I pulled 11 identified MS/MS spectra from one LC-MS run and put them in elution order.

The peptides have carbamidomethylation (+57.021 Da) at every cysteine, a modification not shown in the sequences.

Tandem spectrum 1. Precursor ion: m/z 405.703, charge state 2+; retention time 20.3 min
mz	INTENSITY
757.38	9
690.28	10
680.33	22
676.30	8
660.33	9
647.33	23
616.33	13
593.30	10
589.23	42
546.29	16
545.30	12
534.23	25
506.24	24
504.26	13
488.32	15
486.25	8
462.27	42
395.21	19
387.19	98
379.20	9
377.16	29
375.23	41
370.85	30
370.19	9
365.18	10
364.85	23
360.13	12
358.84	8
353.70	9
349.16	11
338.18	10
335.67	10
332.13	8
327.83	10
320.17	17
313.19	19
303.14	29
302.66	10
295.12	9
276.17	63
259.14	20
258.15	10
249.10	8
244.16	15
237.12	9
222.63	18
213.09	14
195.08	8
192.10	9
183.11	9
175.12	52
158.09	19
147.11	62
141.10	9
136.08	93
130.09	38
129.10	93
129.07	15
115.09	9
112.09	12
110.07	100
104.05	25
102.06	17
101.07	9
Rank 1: YTNDVAK (95%)
Modifications: none
Intensity explained: 23%
Bond coverage: 3 of 6
Organism: Mus musculus
Labelled peaks: y1-H2O+ at 129.10, immonium Y at 136.08, y1+ at 147.11, y1-NH3+ at 130.09, y6+ at 647.33, y5+ at 546.29, a2+ at 237.12

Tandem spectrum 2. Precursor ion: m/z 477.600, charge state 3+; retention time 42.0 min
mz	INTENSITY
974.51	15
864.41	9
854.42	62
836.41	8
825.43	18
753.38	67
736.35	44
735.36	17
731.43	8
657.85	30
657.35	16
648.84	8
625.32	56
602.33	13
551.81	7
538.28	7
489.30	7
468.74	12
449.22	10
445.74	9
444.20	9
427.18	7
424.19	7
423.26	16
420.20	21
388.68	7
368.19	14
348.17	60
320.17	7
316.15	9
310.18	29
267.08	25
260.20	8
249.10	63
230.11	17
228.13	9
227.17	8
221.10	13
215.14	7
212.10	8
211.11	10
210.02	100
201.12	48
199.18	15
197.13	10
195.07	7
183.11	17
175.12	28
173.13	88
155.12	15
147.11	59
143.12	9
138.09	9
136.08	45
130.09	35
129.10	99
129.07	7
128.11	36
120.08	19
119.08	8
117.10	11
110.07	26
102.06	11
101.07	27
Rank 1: VQTKDQEIQTLK (90%)
Modifications: none
Intensity explained: 24%
Bond coverage: 7 of 11
Organism: Mus musculus
Labelled peaks: y1-H2O+ at 129.10, y1+ at 147.11, y1-NH3+ at 130.09, y11-NH3++ at 657.85, immonium Q at 101.07, y11-H2O++ at 657.35, y8+ at 974.51, y10++ at 602.33, immonium E at 102.06, b2-NH3+ at 211.11, b2+ at 228.13, y2+ at 260.20, y6+ at 731.43, y9++ at 551.81, y4+ at 489.30
Probable second peptide in the scan: VTQSDLYK (2+, m/z 477.25): b2+ at 201.12, y2+ at 310.18, y3+ at 423.26, y4+ at 538.28, y5+ at 625.32, y6+ at 753.38, y7+ at 854.42

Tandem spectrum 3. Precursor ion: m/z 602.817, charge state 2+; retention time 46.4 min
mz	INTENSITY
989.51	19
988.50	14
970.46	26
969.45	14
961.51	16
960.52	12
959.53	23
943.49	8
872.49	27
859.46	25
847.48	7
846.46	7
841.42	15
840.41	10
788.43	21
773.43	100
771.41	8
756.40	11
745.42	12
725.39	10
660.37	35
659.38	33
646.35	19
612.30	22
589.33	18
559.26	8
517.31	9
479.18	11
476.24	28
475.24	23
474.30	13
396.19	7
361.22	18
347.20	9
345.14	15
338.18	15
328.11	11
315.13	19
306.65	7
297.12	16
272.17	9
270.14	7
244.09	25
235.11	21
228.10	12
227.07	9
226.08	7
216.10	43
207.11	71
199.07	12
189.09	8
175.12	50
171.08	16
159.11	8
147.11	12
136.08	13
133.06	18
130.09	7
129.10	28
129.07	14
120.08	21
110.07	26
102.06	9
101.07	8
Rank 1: GSTSVNGQISVR (99%)
Modifications: none
Intensity explained: 27%
Bond coverage: 7 of 11
Organism: Mus musculus
Labelled peaks: y7+ at 773.43, y1+ at 175.12, y6+ at 659.38, y8+ at 872.49, y9+ at 959.53, b4-H2O+ at 315.13, y3+ at 361.22, y4+ at 474.30, b3-H2O+ at 228.10, y7-NH3+ at 756.40, immonium Q at 101.07
Probable second peptide in the scan: TNEAQAIETAR (2+, m/z 602.30): b2+ at 216.10, b3+ at 345.14, y3+ at 347.20, y4+ at 476.24, y5+ at 589.33, y6+ at 660.37, y7+ at 788.43, y8+ at 859.46, y9+ at 988.50

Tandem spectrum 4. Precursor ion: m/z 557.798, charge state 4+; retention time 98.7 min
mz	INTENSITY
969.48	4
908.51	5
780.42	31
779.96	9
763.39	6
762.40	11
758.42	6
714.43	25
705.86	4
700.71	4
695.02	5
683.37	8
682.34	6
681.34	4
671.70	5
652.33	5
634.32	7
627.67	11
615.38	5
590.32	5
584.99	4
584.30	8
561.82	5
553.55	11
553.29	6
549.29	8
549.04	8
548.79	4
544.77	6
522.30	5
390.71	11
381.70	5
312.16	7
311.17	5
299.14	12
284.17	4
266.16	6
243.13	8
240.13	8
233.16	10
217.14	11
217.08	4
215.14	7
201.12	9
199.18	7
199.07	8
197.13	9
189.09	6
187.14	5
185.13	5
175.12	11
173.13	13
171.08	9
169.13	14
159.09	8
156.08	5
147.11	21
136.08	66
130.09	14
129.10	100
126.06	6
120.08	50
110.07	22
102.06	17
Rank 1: ESLEEKFKDTIKPVNWHK (90%)
Modifications: none
Intensity explained: 50%
Bond coverage: 8 of 17
Organism: Mus musculus
Labelled peaks: y1-H2O+ at 129.10, immonium F at 120.08, y6+ at 780.42, immonium H at 110.07, y1+ at 147.11, a1+ at 102.06, y1-NH3+ at 130.09, y6++ at 390.71, precursor-NH3++++ at 553.55, y5+ at 683.37, b2-H2O+ at 199.07, immonium W at 159.09, y4+ at 584.30, b3-H2O+ at 312.16, precursor-H2O++++ at 553.29, a2+ at 189.09, y6-NH3+ at 763.39, b9-H2O++ at 544.77, y7+ at 908.51, y9++ at 561.82, int PVN at 311.17, b11-NH3++ at 652.33, b2+ at 217.08, y2+ at 284.17

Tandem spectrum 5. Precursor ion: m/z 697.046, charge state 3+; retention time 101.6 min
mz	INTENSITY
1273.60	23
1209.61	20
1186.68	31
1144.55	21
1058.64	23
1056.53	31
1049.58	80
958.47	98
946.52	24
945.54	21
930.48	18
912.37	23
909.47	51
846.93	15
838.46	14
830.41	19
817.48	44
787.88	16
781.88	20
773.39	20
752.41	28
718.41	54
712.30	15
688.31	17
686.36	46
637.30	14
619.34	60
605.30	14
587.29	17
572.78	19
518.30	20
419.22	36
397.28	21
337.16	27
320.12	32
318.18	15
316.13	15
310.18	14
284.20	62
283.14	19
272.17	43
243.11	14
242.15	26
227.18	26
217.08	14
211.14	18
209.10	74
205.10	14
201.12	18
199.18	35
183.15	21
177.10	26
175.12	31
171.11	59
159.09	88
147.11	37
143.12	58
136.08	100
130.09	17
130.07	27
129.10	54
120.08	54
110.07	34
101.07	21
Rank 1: AVLLLQNQCPSITEHIPR (90%)
Modifications: only the fixed ones
Intensity explained: 24%
Bond coverage: 8 of 17
Organism: Mus musculus
Labelled peaks: y9+ at 1049.58, b3+ at 284.20, b2+ at 171.11, a2+ at 143.12, y2+ at 272.17, immonium H at 110.07, y1+ at 175.12, y6+ at 752.41, b4+ at 397.28, immonium Q at 101.07, y13-NH3++ at 781.88, y10+ at 1209.61, y14++ at 846.93, y10++ at 605.30

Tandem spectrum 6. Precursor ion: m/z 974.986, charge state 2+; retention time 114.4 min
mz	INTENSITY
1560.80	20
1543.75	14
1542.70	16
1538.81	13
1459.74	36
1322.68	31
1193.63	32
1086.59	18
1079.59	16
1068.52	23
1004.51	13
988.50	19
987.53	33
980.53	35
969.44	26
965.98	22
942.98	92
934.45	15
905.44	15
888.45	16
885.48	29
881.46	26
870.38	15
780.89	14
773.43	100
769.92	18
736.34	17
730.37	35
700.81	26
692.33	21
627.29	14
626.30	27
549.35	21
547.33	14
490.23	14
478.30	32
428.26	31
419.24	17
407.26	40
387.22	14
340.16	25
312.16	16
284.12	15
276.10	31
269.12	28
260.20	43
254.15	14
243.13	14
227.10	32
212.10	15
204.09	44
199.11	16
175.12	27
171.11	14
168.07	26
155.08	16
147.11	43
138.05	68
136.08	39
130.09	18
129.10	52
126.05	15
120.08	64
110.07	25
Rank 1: GAM(+15.99)LTHENVVSNMAAFLK (99%)
Modifications: oxidation on M3
Intensity explained: 55%
Bond coverage: 13 of 17
Organism: Mus musculus
Labelled peaks: precursor-CH4SO++ at 942.98, immonium F at 120.08, y1-H2O+ at 129.10, y1+ at 147.11, y2+ at 260.20, y3+ at 407.26, y13+ at 1459.74, y13++ at 730.37, y9+ at 980.53, y4+ at 478.30, y11+ at 1193.63, y12+ at 1322.68, b3+ at 276.10, b12-H2O++ at 626.30, b13++ at 700.81, b9+ at 969.44, y8+ at 881.46, immonium H at 110.07, b10+ at 1068.52, precursor-H2O++ at 965.98, b7-CH4SO+ at 692.33, y5+ at 549.35, y14+ at 1560.80, y1-NH3+ at 130.09, b14++ at 736.34, y10+ at 1079.59, b15+ at 1542.70, b8+ at 870.38, b3-CH4SO+ at 212.10, b5+ at 490.23, b6+ at 627.29, y14++ at 780.89, y14-NH3+ at 1543.75

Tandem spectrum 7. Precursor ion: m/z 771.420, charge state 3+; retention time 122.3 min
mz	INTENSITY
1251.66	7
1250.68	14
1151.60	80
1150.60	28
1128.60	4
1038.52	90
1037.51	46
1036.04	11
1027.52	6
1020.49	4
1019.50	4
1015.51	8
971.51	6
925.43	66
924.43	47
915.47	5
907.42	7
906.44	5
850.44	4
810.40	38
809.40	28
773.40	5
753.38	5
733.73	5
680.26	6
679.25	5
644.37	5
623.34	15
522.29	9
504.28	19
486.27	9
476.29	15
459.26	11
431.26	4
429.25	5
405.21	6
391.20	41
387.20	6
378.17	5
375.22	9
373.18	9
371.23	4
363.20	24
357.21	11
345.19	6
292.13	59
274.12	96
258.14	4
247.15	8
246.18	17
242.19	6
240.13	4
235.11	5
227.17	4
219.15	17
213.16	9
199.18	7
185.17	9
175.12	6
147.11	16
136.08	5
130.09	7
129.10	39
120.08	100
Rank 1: IKELENEVTKLNQELENLR (90%)
Modifications: none
Intensity explained: 6%
Bond coverage: 8 of 18
Organism: Mus musculus
Labelled peaks: y17++ at 1036.04, y8+ at 1015.51, y17-NH3++ at 1027.52, y1+ at 175.12, b2+ at 242.19, y16++ at 971.51, y6+ at 773.40, y5+ at 644.37, b3+ at 371.23, y14++ at 850.44, y9+ at 1128.60
Probable second peptide in the scan: GSFVLLDGETFEVK (2+, m/z 770.90): y1+ at 147.11, y2+ at 246.18, b3+ at 292.13, y3+ at 375.22, b4+ at 391.20, b5+ at 504.28, y4+ at 522.29, y5+ at 623.34, y7+ at 809.40, y8+ at 924.43, b10+ at 1019.50, y9+ at 1037.51

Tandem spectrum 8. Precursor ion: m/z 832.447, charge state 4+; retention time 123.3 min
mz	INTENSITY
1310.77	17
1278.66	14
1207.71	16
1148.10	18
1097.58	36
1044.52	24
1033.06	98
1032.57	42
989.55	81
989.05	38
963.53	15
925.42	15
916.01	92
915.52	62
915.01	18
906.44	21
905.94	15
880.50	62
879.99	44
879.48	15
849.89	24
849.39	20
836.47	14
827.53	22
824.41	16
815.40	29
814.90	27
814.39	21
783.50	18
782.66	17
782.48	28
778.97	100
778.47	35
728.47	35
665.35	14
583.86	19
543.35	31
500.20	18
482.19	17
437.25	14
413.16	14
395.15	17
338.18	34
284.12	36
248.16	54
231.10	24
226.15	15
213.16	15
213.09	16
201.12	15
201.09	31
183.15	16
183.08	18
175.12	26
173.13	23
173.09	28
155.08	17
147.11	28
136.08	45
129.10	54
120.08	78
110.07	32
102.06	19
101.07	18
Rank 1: SIHVDIYSFPKDPEIQFSGPLEVGKPVTVK (90%)
Modifications: none
Intensity explained: 30%
Bond coverage: 11 of 29
Labelled peaks: immonium F at 120.08, y1-H2O+ at 129.10, immonium Y at 136.08, y7+ at 728.47, b3+ at 338.18, immonium H at 110.07, y5+ at 543.35, b14++ isotope at 815.40, y1+ at 147.11, b14++ at 814.90, b9-H2O+ at 1044.52, a2+ at 173.13, y8+ at 827.53, immonium E at 102.06, y11++ at 583.86, immonium Q at 101.07, y13+ at 1310.77, b2+ at 201.12, b4+ at 437.25, b6+ at 665.35

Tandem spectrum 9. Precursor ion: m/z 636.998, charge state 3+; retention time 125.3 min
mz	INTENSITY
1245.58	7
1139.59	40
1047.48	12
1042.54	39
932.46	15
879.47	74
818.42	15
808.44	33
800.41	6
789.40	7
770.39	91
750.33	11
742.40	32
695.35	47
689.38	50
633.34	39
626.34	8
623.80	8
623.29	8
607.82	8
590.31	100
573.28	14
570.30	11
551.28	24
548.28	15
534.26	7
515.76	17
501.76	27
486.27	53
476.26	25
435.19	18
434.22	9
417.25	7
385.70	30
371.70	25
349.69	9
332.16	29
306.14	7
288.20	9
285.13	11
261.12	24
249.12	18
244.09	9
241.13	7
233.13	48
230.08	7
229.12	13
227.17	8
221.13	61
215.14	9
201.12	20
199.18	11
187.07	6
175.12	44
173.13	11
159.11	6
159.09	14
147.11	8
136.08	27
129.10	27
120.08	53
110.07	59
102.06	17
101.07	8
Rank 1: TRLDFHPYAIFLMER (99%)
Modifications: none
Intensity explained: 60%
Bond coverage: 9 of 14
Organism: Mus musculus
Labelled peaks: b6+ at 770.39, y7+ at 879.47, immonium H at 110.07, immonium F at 120.08, b4+ at 486.27, int PY-CO at 233.13, y5+ at 695.35, y1+ at 175.12, y9+ at 1139.59, y8+ at 1042.54, b5+ at 633.34, y6+ at 808.44, a6+ at 742.40, b6++ at 385.70, int PYA at 332.16, immonium Y at 136.08, b9++ at 551.28, int PY at 261.12, int LD-CO at 201.12, b8++ at 515.76, immonium E at 102.06, y4+ at 548.28, int LD at 229.12, int FH at 285.13, y9++ at 570.30, b7++ at 434.22, b10++ at 607.82, b2-NH3+ at 241.13
Probable second peptide in the scan: TFGEVTDLDNEVNGMLR (3+, m/z 637.30): b2+ at 249.12, y2+ at 288.20, b3+ at 306.14, y4+ at 476.26, b5+ at 534.26, y5+ at 590.31, y6+ at 689.38, b7+ at 750.33, y7+ at 818.42, y8+ at 932.46, y9+ at 1047.48

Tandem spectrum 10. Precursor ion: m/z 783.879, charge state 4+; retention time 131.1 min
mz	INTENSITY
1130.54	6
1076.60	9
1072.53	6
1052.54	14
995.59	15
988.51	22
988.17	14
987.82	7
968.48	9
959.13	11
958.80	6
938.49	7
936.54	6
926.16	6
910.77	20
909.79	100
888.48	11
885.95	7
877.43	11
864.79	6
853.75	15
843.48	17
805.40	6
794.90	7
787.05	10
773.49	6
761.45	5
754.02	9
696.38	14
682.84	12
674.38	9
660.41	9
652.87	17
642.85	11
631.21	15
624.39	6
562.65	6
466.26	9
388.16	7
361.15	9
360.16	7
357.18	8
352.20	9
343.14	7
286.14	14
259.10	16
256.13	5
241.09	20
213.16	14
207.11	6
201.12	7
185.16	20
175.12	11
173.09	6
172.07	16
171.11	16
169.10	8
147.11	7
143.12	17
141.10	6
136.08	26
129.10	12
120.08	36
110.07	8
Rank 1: GNSFPASLVVAAEEGDREQEDLDRWVSR (90%)
Modifications: none
Intensity explained: 39%
Bond coverage: 11 of 27
Labelled peaks: y24+++ at 909.79, immonium F at 120.08, b3-H2O+ at 241.09, b2+ at 172.07, b3+ at 259.10, y22+++ at 853.75, y23+++ at 877.43, y25+++ isotope at 959.13, y1+ at 175.12, y20+++ at 787.05, y7++ at 466.26, y19+++ at 754.02, y5++ at 352.20, y26+++ at 987.82, y12++ at 794.90, b4-H2O+ at 388.16, y19++ at 1130.54, y25+++ at 958.80, int PAS at 256.13
Probable second peptide in the scan: VADALANAAGHLDDLPGALSALSDLHAHKLR (4+, m/z 783.92): b2+ at 171.11, b3+ at 286.14, b4+ at 357.18, y5+ at 624.39, y9+ at 1076.60

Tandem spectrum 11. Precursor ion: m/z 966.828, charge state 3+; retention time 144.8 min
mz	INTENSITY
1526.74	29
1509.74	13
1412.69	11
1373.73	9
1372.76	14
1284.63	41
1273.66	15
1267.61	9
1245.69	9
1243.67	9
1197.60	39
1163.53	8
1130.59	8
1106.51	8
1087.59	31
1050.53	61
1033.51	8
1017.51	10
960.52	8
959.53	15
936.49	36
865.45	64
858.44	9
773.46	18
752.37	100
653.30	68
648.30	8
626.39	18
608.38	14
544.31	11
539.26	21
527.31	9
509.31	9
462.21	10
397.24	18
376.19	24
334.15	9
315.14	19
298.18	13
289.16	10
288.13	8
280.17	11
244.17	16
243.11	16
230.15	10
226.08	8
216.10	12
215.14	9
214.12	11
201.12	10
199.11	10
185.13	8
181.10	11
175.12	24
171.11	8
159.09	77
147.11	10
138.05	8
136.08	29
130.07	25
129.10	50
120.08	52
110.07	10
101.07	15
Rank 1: KTPTVVFWQWVNQSFNAIVNYSNR (99%)
Modifications: none
Intensity explained: 81%
Bond coverage: 20 of 23
Organism: Mus musculus
Labelled peaks: y6+ at 752.37, immonium W at 159.09, y5+ at 653.30, y7+ at 865.45, y9+ at 1050.53, immonium F at 120.08, y11+ at 1284.63, y10+ at 1197.60, y8+ at 936.49, b9+ at 1087.59, immonium Y at 136.08, y13+ at 1526.74, y3+ at 376.19, y1+ at 175.12, y4+ at 539.26, int WQ at 315.14, int PTVV at 397.24, b6+ at 626.39, b7+ at 773.46, int NQ at 243.11, immonium Q at 101.07, b8+ at 959.53, b10+ at 1273.66, b6-H2O+ at 608.38, int PTV at 298.18, int QS at 216.10, int PTV-H2O at 280.17, int PTVVF at 544.31, y12+ at 1412.69, int VN at 214.12, int TP-H2O at 181.10, b2+ at 230.15, y2+ at 289.16, int TP at 199.11, b17++ at 1017.51, int TV at 201.12, int FWQ at 462.21, int FW at 334.15, b5+ at 527.31, y11-NH3+ at 1267.61, b5-H2O+ at 509.31, int AI at 185.13, y9-NH3+ at 1033.51, int TP-CO at 171.11

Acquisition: The biological material was derived from Mus musculus. Sample details: genotype: wild type; material: lung; extract: integral membrane fraction (carbonate-extracted); time: adult. Peptides were produced with trypsin as the protease.